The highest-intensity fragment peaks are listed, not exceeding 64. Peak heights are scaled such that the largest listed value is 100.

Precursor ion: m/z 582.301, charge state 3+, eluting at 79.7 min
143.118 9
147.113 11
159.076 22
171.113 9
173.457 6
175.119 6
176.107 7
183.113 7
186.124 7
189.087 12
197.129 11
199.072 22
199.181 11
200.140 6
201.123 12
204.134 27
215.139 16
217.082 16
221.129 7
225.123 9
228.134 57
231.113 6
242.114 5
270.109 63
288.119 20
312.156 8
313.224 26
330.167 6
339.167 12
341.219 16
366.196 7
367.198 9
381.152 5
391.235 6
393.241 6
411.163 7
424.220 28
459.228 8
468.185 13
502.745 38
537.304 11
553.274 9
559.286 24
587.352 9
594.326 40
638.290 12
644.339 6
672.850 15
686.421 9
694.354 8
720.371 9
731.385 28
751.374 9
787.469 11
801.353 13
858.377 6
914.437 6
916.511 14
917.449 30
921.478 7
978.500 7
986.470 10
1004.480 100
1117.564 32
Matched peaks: y1 +K at 147.113; y2 +G at 204.134; y3 +Y at 367.198; y4 +G at 424.220; y5 +I at 537.304; y6 +G at 594.326; y7 +H at 731.385; y7++ at 366.196; y9 +GE at 917.449; y9++ at 459.228; y10 +S at 1004.480; y10++ at 502.745; y11 +I at 1117.564; y11++ at 559.286; y13++ +GL at 644.339; y14++ +G at 672.850; b2 +AS at 159.076; b3 +E at 288.119; y2-H2O at 186.124; y10-H2O at 986.470; b3-H2O at 270.109; internal LG-CO at 143.118; internal LG at 171.113; internal IS-H2O at 183.113; internal SE-CO at 189.087; internal SE-H2O at 199.072; internal IS at 201.123; internal SE at 217.082; internal LGG at 228.134; internal SEL-H2O at 312.156; internal SEL at 330.167; internal LGGL at 341.219; internal GEHG at 381.152; internal SGEH at 411.163
First choice: ASELGGLISGEHGIGYGK 0.99
PTMs: none | Molecular formula: C76H121N21O26 | Monoisotopic mass: 1743.8792 Da | Taxon: Fusobacterium nucleatum | Observed mass: 1743.881 Da | Stretches of unproven order: A1-S2, G6-L7, G10-E11
Probably co-isolated: FTETVEVALR (2+, m/z 582.82): y1 at 175.119; y5 at 587.352; y6 at 686.421; y7 at 787.469; y8 at 916.511

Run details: Species sampled: Fusobacterium nucleatum subsp. nucleatum ATCC 23726. Recorded for this sample: strain: ATCC 23726; material: cells; genome: NZ_CP028109.1. The peptides result from digestion with trypsin. Measured on Orbitrap Fusion (HCD).